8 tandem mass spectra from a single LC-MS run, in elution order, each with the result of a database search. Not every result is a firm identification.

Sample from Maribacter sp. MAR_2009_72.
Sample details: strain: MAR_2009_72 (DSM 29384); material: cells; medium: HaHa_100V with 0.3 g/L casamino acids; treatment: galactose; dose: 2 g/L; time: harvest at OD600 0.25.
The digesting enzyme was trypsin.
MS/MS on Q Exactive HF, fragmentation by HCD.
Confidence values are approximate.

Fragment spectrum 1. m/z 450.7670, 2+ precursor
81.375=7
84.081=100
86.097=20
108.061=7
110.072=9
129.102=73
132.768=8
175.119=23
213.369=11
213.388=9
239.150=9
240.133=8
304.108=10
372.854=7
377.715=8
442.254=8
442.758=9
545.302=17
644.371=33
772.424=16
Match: KQVEQLR - strong
Mass error: +0.6 ppm; Bond coverage: 4 of 6
Peak labels: 84.081 -> immonium K-NH3, 86.097 -> immonium L/I, 175.119 -> y1, 239.150 -> b2-H2O, 240.133 -> b2-NH3, 377.715 -> y6-H2O++, 442.254 -> prec-NH3++, 442.758 -> prec-NH3++ isotope, 545.302 -> y4, 644.371 -> y5, 772.424 -> y6

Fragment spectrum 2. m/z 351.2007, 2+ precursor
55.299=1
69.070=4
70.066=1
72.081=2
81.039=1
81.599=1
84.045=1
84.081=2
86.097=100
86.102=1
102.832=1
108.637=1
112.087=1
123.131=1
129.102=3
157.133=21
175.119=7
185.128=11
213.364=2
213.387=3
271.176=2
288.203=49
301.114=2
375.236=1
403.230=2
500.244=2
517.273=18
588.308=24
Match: unknown

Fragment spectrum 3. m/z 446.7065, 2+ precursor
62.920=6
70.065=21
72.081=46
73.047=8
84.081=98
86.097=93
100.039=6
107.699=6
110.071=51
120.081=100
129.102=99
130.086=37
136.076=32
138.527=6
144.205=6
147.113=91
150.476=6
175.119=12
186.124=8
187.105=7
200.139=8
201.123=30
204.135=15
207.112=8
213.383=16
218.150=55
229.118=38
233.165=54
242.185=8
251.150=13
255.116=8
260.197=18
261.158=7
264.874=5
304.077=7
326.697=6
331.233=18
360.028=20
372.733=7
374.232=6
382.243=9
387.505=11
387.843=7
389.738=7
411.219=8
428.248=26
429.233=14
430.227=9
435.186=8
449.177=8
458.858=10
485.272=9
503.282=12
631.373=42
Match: no confident match

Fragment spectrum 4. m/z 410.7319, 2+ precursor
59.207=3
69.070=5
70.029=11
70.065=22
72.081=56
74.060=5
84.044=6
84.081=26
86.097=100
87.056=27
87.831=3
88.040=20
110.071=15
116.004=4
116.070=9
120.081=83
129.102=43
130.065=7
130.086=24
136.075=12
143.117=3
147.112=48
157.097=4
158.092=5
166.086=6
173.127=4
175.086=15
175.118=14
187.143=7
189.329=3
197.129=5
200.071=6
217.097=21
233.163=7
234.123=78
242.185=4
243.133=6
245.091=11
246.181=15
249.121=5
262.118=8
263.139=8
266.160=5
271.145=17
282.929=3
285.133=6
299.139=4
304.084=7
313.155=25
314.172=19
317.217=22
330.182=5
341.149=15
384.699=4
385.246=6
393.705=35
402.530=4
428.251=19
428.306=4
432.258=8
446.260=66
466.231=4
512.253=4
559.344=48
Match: NFIEAVK - strong
Mass error: +0.2 ppm; Bond coverage: 5 of 6
Peak labels: 72.081 -> immonium V, 84.044 -> immonium E-H2O, 84.081 -> immonium K-NH3, 86.097 -> immonium L/I, 87.056 -> a1, 120.081 -> immonium F, 129.102 -> y1-H2O, 130.086 -> y1-NH3, 147.112 -> y1, 234.123 -> a2, 243.133 -> int. IE, 245.091 -> b2-NH3, 246.181 -> y2, 262.118 -> b2, 314.172 -> int. IEA, 317.217 -> y3, 428.251 -> y4-H2O, 446.260 -> y4, 559.344 -> y5

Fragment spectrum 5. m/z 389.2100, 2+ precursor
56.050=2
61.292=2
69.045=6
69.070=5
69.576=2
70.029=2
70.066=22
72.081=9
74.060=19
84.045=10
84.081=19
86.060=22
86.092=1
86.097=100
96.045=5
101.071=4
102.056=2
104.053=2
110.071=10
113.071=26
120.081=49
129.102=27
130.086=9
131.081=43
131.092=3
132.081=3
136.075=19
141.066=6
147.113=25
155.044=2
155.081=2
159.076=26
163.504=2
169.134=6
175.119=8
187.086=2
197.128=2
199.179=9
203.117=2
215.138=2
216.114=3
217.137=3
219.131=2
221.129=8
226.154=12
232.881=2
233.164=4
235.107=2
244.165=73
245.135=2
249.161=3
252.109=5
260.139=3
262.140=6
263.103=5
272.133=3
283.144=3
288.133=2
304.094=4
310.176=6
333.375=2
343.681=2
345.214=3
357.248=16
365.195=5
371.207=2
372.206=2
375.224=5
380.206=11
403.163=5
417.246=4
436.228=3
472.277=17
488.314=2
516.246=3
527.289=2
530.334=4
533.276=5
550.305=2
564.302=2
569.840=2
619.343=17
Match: GTFDLPK - strong
Mass error: -1.8 ppm; Bond coverage: 5 of 6
Peak labels: 70.066 -> immonium P, 74.060 -> immonium T, 84.081 -> immonium K-NH3, 86.097 -> immonium L/I, 120.081 -> immonium F, 129.102 -> y1-H2O, 130.086 -> y1-NH3, 131.081 -> a2, 141.066 -> b2-H2O, 147.113 -> y1, 159.076 -> b2, 226.154 -> y2-H2O, 235.107 -> int. FD-CO, 244.165 -> y2, 263.103 -> int. FD, 288.133 -> b3-H2O, 310.176 -> y5++, 357.248 -> y3, 380.206 -> prec-H2O++, 403.163 -> b4-H2O, 472.277 -> y4, 516.246 -> b5-H2O, 619.343 -> y5

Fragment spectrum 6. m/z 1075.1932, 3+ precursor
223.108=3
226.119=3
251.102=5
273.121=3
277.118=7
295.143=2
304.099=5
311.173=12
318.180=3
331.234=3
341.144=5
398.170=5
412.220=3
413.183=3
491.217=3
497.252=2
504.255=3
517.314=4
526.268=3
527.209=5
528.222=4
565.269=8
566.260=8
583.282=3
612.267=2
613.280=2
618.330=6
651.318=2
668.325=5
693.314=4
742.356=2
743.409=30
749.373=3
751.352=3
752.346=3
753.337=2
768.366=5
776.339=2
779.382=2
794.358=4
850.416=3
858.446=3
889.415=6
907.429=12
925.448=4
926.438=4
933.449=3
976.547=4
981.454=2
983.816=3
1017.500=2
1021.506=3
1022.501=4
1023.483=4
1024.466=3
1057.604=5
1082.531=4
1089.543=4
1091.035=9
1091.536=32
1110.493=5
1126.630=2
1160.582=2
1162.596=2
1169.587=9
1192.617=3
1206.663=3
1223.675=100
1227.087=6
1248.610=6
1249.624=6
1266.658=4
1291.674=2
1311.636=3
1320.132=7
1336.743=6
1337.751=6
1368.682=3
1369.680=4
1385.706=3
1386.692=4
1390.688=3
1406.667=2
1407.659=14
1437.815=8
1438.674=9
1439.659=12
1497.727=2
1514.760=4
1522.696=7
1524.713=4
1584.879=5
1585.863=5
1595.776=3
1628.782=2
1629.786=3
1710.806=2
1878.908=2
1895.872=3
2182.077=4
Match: not identified

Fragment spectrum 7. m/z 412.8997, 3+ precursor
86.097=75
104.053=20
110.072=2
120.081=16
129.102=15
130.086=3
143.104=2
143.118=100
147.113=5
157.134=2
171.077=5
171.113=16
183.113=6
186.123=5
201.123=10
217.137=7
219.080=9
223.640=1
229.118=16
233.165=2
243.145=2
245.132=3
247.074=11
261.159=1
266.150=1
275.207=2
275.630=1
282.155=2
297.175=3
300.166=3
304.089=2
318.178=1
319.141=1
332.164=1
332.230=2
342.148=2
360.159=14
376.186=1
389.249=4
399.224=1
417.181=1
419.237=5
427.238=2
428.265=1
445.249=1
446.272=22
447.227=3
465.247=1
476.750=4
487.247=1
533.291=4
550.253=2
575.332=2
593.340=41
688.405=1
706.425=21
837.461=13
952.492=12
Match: none found

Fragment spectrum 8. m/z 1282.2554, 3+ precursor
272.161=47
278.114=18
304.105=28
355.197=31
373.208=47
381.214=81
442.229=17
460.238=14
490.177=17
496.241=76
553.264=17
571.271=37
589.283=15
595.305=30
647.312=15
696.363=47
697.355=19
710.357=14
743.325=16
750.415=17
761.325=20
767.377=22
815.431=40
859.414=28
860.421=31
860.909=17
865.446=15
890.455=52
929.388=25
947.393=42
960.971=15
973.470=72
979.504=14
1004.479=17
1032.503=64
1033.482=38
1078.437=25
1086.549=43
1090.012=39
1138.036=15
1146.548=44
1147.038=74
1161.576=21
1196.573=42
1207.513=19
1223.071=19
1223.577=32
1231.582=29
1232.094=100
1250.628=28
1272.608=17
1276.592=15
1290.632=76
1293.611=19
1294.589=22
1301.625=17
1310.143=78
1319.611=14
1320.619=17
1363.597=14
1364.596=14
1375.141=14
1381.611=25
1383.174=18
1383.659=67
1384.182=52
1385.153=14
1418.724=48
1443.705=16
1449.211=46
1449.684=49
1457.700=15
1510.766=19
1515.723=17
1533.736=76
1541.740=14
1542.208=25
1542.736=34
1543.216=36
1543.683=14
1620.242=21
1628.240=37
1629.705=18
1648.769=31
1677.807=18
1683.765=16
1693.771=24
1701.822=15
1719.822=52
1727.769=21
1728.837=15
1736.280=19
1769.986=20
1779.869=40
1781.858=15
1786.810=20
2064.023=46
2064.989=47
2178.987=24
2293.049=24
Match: TGITSEGDGEM[Oxidation]FGVAVNNGSSIADDKGFVNYTVDFSK - strong
Mass error: +0.6 ppm; Bond coverage: 12 of 36
Peak labels: 272.161 -> b3, 355.197 -> b4-H2O, 373.208 -> b4, 381.214 -> y3, 442.229 -> b5-H2O, 460.238 -> b5, 496.241 -> y4, 571.271 -> b6-H2O, 589.283 -> b6, 595.305 -> y5, 696.363 -> y6, 743.325 -> b8-H2O, 761.325 -> b8, 859.414 -> y7, 929.388 -> b10-H2O, 947.393 -> b10, 973.470 -> y8, 1276.592 -> prec-NH3+++, 1293.611 -> y25-H2O++, 1449.684 -> y27++, 1533.736 -> y29-H2O++, 1542.736 -> y29++, 1620.242 -> y31-NH3++, 1727.769 -> y33-H2O++